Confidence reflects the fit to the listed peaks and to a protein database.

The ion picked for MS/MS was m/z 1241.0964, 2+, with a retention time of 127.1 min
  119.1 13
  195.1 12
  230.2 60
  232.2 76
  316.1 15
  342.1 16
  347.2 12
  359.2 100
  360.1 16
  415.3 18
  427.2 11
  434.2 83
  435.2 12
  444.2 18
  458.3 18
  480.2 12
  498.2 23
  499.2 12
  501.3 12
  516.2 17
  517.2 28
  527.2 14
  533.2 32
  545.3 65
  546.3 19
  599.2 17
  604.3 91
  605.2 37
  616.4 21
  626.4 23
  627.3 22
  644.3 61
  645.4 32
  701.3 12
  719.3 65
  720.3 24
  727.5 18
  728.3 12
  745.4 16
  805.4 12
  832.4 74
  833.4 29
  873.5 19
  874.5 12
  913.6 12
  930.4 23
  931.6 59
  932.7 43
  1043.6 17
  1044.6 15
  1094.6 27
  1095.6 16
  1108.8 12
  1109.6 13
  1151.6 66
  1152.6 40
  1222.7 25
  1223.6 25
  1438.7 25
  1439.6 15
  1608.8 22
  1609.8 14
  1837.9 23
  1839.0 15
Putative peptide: TQEWVTQGLSEAGYVIDAVSDGR, 99%
Modifications: none | Molecular formula: C107H165N29O39 | Theoretical neutral mass: 2480.1819 Da | Intensity explained: 84% | Cleavages seen: 19 of 22 | Measured neutral mass: 2480.178 Da | Order taken from the database: T1-Q2, S10-E11, G22-R23
Ions assigned:
  119.1 13 (unknown)
  195.1 12 (unknown)
  230.2 60 (b2)
  232.2 76 (y2)
  316.1 15 (unknown)
  342.1 16 (b3-NH3)
  347.2 12 (y3)
  359.2 100 (b3)
  360.1 16 (b3 M+1)
  415.3 18 (unknown)
  427.2 11 (unknown)
  434.2 83 (y4)
  435.2 12 (y4 M+1)
  444.2 18 (unknown)
  458.3 18 (unknown)
  480.2 12 (unknown)
  498.2 23 (unknown)
  499.2 12 (unknown)
  501.3 12 (unknown)
  516.2 17 (y5-NH3)
  517.2 28 (a4)
  527.2 14 (b4-H2O)
  533.2 32 (y5)
  545.3 65 (b4)
  546.3 19 (b4 M+1)
  599.2 17 (unknown)
  604.3 91 (y6)
  605.2 37 (y6 M+1)
  616.4 21 (a5)
  626.4 23 (b5-H2O)
  627.3 22 (unknown)
  644.3 61 (b5)
  645.4 32 (b5 M+1)
  701.3 12 (y7-H2O)
  719.3 65 (y7)
  720.3 24 (y7 M+1)
  727.5 18 (b6-H2O)
  728.3 12 (unknown)
  745.4 16 (b6)
  805.4 12 (unknown)
  832.4 74 (y8)
  833.4 29 (y8 M+1)
  873.5 19 (b7)
  874.5 12 (b7 M+1)
  913.6 12 (y9-H2O or b8-NH3)
  930.4 23 (b8)
  931.6 59 (y9)
  932.7 43 (y9 M+1)
  1043.6 17 (b9)
  1044.6 15 (unknown)
  1094.6 27 (y10)
  1095.6 16 (y10 M+1)
  1108.8 12 (unknown)
  1109.6 13 (unknown)
  1151.6 66 (y11)
  1152.6 40 (y11 M+1)
  1222.7 25 (y12)
  1223.6 25 (unknown)
  1438.7 25 (y14)
  1439.6 15 (y14 M+1)
  1608.8 22 (y16)
  1609.8 14 (y16 M+1)
  1837.9 23 (y18)
  1839.0 15 (y18 M+1)

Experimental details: Enzyme used for proteolysis: trypsin. The fragmentation method was HCD, and the measurements were made on Orbitrap Fusion. Fragment tolerance: 0.5 m/z.